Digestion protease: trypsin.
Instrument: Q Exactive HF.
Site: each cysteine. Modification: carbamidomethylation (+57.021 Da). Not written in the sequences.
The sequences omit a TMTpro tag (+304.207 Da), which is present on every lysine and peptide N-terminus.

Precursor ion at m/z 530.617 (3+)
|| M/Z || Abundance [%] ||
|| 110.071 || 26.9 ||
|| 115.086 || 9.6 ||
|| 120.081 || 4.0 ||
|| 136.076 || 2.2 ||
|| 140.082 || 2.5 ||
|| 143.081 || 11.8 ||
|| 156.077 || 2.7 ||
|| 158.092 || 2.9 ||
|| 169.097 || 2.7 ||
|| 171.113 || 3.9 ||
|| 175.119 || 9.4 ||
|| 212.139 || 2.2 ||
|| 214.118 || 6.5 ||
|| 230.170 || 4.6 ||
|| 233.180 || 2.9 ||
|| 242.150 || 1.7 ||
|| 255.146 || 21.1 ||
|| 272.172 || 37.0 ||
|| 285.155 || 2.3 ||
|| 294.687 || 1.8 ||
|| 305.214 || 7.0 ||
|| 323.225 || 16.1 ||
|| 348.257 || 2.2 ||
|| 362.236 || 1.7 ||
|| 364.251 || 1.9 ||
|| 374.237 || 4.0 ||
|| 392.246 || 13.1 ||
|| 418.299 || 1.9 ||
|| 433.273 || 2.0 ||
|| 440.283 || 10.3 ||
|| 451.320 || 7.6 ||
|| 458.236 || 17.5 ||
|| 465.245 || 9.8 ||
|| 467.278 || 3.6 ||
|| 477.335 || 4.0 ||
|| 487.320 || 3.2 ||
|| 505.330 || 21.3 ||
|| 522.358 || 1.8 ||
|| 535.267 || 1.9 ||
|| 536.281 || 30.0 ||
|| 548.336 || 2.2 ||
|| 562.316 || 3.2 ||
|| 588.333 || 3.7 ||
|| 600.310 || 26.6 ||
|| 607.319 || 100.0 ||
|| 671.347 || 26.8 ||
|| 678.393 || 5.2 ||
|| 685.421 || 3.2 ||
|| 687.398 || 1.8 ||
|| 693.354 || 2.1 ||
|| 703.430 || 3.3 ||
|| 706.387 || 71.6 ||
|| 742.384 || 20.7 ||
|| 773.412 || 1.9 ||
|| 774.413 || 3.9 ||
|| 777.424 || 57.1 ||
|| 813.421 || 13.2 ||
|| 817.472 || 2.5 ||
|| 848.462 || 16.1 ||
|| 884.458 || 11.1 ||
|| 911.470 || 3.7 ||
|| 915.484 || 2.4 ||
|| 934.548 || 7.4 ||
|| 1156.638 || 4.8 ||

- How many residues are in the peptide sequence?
  14 residues.

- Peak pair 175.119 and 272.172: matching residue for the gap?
  gap=97.053; residue=proline (P); residue mass=97.053

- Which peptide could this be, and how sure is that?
  #1 CAAVAAAAAAGEPR, 99%

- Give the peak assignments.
  m/z 607.319: b_3
m/z 706.387: b_4
m/z 777.424: b_5
m/z 272.172: y_2
m/z 536.281: b_2
m/z 671.347: y_7
m/z 600.310: y_6
m/z 255.146: y_2-NH3
m/z 742.384: y_8
m/z 458.236: y_4
m/z 848.462: b_6
m/z 813.421: y_9
m/z 143.081: internal-AA
m/z 884.458: y_10
m/z 465.245: b_1
m/z 115.086: internal-AA-CO
m/z 175.119: y_1
m/z 305.214: intact tag
m/z 214.118: internal-AAA
m/z 678.393: a_4
m/z 171.113: internal-AV
m/z 158.092: y_1-NH3
m/z 285.155: internal-AAAA
m/z 242.150: internal-AAV

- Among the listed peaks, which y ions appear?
  y1, y2, y4, y6, y7, y8, y9 and y10.

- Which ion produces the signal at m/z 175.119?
  The identity of the m/z 175.119 peak is y_1: the last residue (R), charge 1+.